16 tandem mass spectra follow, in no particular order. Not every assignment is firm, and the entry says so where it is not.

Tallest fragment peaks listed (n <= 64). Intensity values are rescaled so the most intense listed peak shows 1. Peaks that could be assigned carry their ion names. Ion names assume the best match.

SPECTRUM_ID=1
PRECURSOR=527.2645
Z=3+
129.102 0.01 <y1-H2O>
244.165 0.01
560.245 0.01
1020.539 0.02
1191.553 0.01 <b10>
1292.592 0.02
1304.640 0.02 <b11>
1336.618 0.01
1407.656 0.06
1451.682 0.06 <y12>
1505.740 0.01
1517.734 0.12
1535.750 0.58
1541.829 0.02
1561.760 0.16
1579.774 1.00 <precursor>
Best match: KVRVESGYFSLEK with a calcium ion in place of two protons (+37.947 Da); the site is not settled (about even)
Observed mass: 1578.772 Da

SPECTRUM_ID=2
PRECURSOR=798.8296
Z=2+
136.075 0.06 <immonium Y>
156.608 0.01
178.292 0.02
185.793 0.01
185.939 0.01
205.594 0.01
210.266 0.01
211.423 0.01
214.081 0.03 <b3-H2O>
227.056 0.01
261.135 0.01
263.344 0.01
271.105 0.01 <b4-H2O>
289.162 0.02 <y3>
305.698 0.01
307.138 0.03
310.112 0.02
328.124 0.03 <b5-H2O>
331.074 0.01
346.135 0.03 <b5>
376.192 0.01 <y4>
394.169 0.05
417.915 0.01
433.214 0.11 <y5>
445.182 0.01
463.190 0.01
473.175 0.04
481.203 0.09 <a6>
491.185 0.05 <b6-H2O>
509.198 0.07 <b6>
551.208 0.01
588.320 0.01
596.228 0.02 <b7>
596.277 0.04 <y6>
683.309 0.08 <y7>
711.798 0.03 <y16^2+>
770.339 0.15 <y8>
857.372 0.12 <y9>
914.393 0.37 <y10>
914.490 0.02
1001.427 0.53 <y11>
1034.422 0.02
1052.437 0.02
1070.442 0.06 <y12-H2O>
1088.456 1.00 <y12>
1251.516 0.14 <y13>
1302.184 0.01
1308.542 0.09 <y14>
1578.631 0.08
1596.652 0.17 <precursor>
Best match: SSGGGYSSGSSSYGSGGR (almost certain)
Intensity explained: 87%; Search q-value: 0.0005; Observed mass: 1595.645 Da; Termini: one end was not made by the enzyme

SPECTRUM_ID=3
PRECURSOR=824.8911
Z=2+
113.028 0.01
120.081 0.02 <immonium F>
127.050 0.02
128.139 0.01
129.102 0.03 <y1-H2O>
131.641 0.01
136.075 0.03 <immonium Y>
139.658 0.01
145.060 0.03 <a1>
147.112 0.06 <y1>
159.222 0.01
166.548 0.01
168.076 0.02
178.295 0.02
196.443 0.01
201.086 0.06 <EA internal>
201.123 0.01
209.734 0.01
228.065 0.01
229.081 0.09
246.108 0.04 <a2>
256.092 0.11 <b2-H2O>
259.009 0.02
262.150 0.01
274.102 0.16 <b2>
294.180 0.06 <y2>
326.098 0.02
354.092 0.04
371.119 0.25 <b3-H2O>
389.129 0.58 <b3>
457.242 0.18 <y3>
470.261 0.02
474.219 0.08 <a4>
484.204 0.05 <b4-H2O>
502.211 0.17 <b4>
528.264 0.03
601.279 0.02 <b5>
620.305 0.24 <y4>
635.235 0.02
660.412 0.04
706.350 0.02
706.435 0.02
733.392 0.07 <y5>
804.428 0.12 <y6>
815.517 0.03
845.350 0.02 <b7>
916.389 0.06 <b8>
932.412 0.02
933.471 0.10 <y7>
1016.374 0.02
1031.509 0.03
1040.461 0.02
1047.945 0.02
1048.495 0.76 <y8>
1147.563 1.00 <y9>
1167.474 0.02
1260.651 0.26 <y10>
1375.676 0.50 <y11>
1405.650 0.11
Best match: D[Carbamidomethyl]TDIVDEAIYYFK (about even) or [Carbamidomethyl]-DTDIVDEAIYYFK (less likely)
Observed mass: 1647.768 Da

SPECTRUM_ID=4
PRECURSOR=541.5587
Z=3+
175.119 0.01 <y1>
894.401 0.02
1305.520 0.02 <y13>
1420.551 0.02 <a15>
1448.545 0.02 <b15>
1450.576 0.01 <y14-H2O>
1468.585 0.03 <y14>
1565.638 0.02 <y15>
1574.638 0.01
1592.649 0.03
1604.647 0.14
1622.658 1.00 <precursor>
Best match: GPYESGSGHSSGLGHR, carrying a calcium ion in place of two protons (+37.947 Da) at an undetermined site (about even)
Observed mass: 1621.654 Da

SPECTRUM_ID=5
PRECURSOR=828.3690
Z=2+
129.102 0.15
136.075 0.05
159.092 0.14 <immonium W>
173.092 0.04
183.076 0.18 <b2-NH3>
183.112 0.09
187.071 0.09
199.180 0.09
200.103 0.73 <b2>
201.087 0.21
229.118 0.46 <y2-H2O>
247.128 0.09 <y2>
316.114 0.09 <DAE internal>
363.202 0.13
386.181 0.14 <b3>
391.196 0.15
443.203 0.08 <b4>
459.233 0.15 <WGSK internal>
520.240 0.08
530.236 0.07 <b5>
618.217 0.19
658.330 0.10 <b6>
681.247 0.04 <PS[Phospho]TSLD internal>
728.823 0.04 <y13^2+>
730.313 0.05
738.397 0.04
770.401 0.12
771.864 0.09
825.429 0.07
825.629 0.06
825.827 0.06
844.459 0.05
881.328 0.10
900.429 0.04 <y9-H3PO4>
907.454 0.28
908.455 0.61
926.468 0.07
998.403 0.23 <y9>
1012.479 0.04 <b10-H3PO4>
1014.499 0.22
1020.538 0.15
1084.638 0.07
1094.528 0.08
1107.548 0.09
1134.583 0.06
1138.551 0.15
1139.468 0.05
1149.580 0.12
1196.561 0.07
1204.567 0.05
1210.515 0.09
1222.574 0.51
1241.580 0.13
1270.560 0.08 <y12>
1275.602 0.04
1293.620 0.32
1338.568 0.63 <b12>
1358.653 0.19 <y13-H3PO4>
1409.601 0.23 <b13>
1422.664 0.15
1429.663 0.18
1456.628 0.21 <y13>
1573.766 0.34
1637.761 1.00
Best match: AQWGSKPS[Phospho]TSLDAEV (about even) or AQWGSKPST[Phospho]SLDAEV (less likely) or AQWGSKPSTS[Phospho]LDAEV (less likely)
Observed mass: 1654.723 Da

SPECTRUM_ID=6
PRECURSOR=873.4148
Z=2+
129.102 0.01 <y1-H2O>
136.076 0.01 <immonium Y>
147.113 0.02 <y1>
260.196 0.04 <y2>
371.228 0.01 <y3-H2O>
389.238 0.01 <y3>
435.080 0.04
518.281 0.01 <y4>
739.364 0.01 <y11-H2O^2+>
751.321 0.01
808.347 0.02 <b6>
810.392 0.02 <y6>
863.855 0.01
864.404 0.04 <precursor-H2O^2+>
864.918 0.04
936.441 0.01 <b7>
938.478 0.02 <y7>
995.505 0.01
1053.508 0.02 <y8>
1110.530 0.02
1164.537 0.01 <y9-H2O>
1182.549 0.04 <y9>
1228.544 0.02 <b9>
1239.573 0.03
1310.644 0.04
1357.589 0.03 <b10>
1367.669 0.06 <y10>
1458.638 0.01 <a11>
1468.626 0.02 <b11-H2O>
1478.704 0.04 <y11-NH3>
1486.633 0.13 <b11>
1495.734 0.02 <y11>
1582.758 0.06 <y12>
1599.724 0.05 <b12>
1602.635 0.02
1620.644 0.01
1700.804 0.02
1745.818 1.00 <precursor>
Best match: YSQK[Carbamidomethyl]EDKYEEEIK (about even) or YSQKEDK[Carbamidomethyl]YEEEIK (less likely)
Observed mass: 1744.815 Da

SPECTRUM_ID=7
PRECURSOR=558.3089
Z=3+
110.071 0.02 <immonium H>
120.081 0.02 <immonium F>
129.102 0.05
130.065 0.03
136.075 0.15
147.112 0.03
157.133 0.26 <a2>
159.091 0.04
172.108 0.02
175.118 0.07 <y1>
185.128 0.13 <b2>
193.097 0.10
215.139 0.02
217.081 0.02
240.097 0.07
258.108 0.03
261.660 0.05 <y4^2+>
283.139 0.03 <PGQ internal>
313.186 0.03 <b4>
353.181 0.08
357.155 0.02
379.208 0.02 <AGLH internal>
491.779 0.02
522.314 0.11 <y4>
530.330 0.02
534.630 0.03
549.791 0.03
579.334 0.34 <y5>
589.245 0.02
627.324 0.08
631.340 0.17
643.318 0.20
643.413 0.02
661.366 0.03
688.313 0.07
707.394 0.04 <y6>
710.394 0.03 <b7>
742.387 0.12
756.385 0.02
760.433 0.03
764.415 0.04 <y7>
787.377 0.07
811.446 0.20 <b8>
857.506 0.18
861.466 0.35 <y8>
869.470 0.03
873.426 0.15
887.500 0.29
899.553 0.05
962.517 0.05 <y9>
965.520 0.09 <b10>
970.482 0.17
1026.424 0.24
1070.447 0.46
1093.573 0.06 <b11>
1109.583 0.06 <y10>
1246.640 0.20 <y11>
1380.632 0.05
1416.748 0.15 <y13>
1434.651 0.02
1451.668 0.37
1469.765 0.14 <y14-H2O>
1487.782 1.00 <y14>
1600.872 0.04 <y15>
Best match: ALAGLHFTPGQGPIHR as its M+1 isotope (almost certain)
Intensity explained: 49%; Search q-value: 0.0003; Observed mass: 1671.905 Da (M+1 peak)

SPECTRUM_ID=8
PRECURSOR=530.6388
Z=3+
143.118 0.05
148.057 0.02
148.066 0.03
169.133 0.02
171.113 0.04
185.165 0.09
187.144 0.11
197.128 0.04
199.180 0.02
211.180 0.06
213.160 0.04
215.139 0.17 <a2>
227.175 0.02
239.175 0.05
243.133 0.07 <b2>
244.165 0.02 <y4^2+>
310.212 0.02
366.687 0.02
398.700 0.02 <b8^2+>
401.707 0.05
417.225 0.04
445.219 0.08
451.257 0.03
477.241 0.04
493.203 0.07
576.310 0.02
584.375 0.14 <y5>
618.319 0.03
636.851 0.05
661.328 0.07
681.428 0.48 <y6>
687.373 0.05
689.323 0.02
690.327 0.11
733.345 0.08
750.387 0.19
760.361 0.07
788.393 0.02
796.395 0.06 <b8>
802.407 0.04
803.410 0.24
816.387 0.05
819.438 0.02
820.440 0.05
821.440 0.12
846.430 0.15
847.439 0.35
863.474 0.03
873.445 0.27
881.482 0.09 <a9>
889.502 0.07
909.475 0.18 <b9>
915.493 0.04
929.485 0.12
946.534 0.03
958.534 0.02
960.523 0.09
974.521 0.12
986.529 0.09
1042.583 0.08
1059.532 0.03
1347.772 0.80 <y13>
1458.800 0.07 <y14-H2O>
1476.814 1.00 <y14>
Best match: IEGRPGAS[Formyl]LPPLNLK (less likely)
Observed mass: 1588.895 Da

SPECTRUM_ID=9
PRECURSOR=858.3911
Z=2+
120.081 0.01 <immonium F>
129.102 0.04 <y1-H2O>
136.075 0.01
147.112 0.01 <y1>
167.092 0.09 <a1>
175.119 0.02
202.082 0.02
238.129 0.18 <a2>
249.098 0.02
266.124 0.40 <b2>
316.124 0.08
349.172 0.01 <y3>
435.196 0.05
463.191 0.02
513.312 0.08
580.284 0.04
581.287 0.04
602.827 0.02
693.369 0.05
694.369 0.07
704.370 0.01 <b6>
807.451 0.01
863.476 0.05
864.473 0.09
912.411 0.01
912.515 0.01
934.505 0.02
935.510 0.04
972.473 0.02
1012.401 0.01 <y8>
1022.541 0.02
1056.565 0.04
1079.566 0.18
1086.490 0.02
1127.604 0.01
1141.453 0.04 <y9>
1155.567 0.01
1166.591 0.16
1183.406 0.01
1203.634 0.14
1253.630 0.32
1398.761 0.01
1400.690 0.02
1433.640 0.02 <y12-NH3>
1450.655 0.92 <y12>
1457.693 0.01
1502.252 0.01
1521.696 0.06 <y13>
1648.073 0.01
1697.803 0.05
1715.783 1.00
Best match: H[Carbamidomethyl]APLVEFEEEESDK (less likely) or [Carbamidomethyl]-HAPLVEFEEEESDK (less likely)
Observed mass: 1714.768 Da

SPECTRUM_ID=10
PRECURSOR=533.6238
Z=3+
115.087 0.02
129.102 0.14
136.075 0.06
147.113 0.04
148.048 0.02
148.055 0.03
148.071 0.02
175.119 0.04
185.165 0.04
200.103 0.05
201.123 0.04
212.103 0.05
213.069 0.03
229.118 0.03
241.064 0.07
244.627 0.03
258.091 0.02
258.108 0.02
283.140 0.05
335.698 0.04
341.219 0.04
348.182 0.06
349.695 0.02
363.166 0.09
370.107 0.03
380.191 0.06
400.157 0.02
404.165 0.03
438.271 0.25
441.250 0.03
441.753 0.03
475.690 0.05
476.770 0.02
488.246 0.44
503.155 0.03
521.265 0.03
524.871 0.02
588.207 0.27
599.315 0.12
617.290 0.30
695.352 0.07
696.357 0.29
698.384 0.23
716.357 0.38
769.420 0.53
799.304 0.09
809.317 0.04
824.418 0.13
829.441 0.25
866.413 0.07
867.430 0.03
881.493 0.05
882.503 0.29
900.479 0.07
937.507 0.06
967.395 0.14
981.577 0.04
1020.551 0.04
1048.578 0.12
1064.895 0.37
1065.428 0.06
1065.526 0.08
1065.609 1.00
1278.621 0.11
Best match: no confident match
Observed mass: 1597.850 Da

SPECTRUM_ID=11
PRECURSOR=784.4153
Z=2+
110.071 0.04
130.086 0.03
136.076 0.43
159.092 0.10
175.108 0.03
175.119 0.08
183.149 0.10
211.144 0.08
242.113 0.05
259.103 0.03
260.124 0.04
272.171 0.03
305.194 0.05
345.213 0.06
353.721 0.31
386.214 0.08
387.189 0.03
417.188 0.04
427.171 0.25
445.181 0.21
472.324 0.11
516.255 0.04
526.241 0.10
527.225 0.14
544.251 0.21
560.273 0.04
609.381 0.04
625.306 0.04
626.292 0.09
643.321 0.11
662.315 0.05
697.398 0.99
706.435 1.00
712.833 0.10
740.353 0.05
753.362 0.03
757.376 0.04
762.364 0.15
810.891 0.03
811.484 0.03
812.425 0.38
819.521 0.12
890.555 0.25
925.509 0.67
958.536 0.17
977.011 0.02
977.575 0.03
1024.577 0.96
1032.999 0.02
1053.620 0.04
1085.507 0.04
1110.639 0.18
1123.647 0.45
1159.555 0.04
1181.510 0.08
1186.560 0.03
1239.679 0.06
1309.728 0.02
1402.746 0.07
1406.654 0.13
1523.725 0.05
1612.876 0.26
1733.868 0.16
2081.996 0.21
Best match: not identified
Observed mass: 1566.816 Da

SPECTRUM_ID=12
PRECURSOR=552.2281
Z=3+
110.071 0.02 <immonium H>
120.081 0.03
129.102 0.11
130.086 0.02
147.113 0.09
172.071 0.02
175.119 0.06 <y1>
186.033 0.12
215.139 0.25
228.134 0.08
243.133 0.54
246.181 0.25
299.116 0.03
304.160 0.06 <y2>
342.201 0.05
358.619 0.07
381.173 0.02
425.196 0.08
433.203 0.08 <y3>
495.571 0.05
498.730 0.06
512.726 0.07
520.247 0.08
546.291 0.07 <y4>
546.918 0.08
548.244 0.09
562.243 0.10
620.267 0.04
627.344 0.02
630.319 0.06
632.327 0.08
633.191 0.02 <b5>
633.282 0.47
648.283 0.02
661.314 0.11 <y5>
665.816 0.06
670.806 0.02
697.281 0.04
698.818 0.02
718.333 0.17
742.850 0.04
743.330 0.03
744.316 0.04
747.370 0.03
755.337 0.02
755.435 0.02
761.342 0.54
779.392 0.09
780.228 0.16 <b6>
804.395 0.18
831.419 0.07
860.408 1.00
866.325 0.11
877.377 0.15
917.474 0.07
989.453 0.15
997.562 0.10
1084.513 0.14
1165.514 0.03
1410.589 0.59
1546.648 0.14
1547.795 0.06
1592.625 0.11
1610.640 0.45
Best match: NKHEAM[Oxidation]ITDLEER with an iron(III) ion in place of three protons (+52.911 Da); the site is not settled (about even)
Observed mass: 1653.662 Da

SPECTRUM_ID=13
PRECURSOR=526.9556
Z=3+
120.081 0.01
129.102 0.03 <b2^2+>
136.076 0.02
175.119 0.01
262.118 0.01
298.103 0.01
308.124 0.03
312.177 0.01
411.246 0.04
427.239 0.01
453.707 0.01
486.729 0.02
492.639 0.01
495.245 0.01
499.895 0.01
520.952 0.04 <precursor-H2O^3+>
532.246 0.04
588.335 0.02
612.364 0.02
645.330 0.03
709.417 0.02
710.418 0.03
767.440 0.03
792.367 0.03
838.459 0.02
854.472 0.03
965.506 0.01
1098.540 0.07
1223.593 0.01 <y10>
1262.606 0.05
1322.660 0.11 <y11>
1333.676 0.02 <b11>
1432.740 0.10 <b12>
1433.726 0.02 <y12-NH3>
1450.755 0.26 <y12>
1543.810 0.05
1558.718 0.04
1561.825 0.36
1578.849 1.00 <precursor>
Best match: KKVEAQLQELQVK plus a calcium ion in place of two protons (+37.947 Da), site not determined (about even)
Observed mass: 1577.845 Da

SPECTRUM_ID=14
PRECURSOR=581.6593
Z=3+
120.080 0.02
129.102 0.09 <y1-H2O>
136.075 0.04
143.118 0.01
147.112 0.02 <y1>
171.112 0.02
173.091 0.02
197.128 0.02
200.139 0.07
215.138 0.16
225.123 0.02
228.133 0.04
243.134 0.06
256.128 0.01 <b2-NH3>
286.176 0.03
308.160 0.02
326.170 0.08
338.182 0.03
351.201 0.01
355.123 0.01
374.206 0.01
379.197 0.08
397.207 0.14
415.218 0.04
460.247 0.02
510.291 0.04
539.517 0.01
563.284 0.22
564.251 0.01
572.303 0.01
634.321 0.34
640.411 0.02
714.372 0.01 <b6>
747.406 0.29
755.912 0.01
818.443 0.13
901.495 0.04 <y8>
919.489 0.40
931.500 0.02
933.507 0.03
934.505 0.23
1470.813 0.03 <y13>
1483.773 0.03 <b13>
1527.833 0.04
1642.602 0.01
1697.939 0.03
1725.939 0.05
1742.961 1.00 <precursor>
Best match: [Carbamidomethyl]-SKQEALKNDLVEALK (less likely) or SK[Carbamidomethyl]QEALKNDLVEALK (less likely)
Observed mass: 1741.956 Da

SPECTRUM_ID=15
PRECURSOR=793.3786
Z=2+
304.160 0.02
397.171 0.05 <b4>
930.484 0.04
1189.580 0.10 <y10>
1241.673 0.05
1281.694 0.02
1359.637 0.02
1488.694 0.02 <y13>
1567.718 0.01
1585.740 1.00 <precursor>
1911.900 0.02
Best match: PPSDPSPLEAEYQR (about even)
Observed mass: 1584.743 Da

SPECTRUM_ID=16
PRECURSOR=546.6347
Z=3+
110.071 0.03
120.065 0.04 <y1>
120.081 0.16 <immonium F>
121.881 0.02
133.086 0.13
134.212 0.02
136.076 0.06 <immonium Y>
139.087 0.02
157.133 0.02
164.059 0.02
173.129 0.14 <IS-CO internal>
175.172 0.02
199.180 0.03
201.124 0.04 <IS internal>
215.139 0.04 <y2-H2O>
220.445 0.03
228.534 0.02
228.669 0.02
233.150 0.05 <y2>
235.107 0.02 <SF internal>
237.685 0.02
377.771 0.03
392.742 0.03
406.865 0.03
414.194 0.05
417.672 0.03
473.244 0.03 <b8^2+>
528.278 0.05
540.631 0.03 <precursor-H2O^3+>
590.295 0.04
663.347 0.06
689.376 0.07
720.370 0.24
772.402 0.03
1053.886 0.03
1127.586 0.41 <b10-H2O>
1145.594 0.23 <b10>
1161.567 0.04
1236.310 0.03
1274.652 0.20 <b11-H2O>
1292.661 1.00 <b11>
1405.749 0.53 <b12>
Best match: RKPVEGYDISFLIT (highly likely)
Intensity explained: 72%; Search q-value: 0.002; Observed mass: 1636.882 Da; Termini: one end was not made by the enzyme

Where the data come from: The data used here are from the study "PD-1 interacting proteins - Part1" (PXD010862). Organism(s): Mus musculus. The study identifies proteins interacting with the coinhibitory receptor PD-1 in primary mouse CD4+ effector T cells by affinity purification of endogenously Twin-Strep-tagged PD-1 followed by mass spectrometry. Cells from PD-1-OST knock-in mice and from wild-type control mice were left unstimulated or treated with pervanadate for 2, 5 or 15 min, in three independent biological replicates. Proteins were proteolysed with trypsin. MS instrument: Orbitrap Fusion Lumos. These are deconvoluted peaks, so an ion of higher charge, the precursor included, can appear at its 1+ m/z.